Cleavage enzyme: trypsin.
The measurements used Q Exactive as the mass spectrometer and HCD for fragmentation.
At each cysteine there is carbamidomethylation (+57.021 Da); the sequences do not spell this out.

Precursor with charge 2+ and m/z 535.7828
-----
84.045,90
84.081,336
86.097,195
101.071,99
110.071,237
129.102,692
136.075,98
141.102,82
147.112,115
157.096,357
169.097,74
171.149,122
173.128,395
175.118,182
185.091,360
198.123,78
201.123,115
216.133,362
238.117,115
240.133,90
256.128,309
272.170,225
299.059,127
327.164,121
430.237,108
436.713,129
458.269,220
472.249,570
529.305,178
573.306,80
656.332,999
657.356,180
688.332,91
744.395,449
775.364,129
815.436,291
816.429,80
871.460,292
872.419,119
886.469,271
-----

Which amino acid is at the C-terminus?
Arginine (R)

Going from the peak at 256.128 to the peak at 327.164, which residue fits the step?
Subtraction gives 71.036, which matches the residue mass of alanine (A) (71.037).

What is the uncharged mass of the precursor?
(m/z − 1.00728) × 2 = 1069.551 Da.

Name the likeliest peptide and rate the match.
SPAASQAPVSR
Reliability: 0.99

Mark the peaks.
| m/z | ion |
|---|---|
| 84.05 | Q-NH3 immonium |
| 101.07 | Q immonium |
| 157.10 | a2 |
| 175.12 | y1 |
| 185.09 | b2 |
| 238.12 | b3-H2O |
| 240.13 | PAA internal |
| 256.13 | b3 |
| 327.16 | b4 |
| 458.27 | y4 |
| 529.31 | y5 |
| 744.40 | y7 |
| 815.44 | y8 |
| 886.47 | y9 |

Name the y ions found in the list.
y1, y4, y5, y7, y8 and y9.

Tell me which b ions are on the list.
b2, b3 and b4.